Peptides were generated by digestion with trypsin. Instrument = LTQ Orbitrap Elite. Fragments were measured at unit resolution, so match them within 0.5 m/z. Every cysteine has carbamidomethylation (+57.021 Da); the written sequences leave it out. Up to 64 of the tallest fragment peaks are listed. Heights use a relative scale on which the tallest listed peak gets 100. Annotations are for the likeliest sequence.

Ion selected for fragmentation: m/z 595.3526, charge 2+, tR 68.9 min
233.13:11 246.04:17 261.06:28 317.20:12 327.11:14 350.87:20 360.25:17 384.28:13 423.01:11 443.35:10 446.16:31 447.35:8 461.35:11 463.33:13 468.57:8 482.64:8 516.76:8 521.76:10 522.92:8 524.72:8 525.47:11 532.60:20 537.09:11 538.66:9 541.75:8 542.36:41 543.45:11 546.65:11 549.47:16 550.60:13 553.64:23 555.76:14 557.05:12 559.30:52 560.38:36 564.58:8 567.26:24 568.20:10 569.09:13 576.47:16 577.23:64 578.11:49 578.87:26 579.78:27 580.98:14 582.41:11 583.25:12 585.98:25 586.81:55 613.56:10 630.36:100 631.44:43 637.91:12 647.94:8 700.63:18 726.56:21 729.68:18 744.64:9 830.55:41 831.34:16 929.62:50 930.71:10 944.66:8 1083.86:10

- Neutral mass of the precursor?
  Computed: 1188.691 Da. Method: (m/z − 1.00728) × 2.

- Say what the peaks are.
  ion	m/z
y2	246.04
y3	317.20
y4	446.16
y5	559.30
y6	630.36
y7	729.68
y8	830.55
y9	929.62
b2	261.06
b3	360.25
b4	461.35
b7	744.64
b9	944.66
b4-H2O	443.35
b7-H2O	726.56
a2	233.13
b5-H2O or y5-NH3	542.36
precursor-H2O++	586.81
y4 iso1	447.35
y9 iso1	930.71

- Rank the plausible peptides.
  FLVTVALEAAR
Reliability: very strong

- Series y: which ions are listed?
  y2, y3, y4, y5, y6, y7, y8 and y9.

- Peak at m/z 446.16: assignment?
  Peak at m/z 446.16, assigned y4: the last 4 residues (EAAR), charge 1+.

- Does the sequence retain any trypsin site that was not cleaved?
  No.

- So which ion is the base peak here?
  The signal at m/z 630.36 is annotated y6: the last 6 residues (ALEAAR), charge 1+.